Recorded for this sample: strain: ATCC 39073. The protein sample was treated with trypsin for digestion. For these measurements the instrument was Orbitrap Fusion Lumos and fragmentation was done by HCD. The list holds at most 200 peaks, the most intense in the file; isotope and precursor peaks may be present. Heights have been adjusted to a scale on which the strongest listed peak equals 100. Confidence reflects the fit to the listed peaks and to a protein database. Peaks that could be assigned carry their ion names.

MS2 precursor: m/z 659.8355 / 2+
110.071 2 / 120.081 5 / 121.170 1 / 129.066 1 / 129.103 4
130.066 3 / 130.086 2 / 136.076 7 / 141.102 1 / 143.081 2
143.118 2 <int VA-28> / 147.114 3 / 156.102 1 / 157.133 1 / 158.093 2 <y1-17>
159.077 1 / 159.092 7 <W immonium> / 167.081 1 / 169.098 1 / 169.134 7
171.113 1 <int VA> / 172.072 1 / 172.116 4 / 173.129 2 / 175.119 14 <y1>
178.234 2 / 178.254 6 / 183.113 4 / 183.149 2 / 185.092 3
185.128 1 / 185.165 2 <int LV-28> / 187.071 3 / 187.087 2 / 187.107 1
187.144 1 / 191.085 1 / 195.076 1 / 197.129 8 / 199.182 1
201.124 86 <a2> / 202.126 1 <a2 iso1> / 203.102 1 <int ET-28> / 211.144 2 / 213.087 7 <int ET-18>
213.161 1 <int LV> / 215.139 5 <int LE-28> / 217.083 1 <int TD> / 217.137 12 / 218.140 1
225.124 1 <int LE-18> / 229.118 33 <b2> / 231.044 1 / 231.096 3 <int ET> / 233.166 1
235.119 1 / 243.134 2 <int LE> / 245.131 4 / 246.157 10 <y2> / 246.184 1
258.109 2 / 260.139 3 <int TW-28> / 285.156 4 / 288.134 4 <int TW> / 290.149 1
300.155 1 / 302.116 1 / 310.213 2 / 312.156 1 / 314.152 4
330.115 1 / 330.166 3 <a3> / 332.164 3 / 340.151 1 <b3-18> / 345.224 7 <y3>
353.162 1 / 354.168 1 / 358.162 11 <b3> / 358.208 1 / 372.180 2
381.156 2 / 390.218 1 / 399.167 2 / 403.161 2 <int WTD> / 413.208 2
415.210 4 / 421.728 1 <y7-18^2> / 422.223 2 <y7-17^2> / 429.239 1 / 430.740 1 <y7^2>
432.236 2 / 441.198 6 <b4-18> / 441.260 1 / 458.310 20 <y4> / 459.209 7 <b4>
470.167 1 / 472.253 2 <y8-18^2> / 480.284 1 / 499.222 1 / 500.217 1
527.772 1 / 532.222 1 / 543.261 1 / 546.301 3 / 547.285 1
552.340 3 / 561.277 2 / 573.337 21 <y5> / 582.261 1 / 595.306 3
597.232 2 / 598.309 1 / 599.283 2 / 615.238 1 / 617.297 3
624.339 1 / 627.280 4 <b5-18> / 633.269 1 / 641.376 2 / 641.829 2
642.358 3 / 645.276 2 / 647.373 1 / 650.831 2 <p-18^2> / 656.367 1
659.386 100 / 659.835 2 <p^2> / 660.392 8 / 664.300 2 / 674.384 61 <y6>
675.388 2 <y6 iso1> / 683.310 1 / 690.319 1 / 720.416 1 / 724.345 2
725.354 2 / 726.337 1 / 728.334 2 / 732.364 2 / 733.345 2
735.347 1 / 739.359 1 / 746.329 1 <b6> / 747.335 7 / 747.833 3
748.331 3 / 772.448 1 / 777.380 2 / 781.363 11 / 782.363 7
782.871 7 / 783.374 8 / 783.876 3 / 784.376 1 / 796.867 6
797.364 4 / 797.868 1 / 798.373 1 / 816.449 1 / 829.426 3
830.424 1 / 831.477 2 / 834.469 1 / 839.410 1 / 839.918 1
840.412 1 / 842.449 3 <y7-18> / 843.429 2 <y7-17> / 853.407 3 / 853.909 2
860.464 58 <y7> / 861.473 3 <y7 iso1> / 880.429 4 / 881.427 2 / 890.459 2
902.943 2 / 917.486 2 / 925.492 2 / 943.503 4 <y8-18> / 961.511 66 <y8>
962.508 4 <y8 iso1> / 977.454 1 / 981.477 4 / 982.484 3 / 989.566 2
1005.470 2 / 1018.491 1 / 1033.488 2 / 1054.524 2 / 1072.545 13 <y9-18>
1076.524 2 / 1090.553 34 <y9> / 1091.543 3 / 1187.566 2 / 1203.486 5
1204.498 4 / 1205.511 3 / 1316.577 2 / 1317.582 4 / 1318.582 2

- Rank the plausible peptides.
  DLETWTDLVAR (prob. 0.99)

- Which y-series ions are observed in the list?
  y1, y2, y3, y4, y5, y6, y7, y8 and y9.

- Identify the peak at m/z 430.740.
  m/z 430.740 = y7^2; the last 7 residues (WTDLVAR), charge 2+.